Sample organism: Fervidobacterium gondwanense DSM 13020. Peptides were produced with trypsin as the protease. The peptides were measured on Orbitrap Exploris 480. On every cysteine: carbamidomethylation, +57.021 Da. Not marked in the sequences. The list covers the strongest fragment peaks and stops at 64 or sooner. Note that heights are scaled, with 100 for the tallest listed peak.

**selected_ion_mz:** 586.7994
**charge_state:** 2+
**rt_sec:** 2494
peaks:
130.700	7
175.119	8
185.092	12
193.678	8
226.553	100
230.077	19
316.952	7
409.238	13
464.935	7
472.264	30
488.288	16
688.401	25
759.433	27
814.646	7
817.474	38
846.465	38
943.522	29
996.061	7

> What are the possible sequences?
DNPSASLAIER
Confidence: 0.99

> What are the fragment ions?
- y1, 175.119
- int. PS, 185.092
- b2, 230.077
- y9++, 472.264
- y4, 488.288
- y6, 688.401
- y7, 759.433
- y8, 846.465
- y9, 943.522

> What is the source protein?
Peptide/nickel transport system substrate-binding protein (SAMN02745226_01429, A0A1M7T0D4), residues 236 to 246.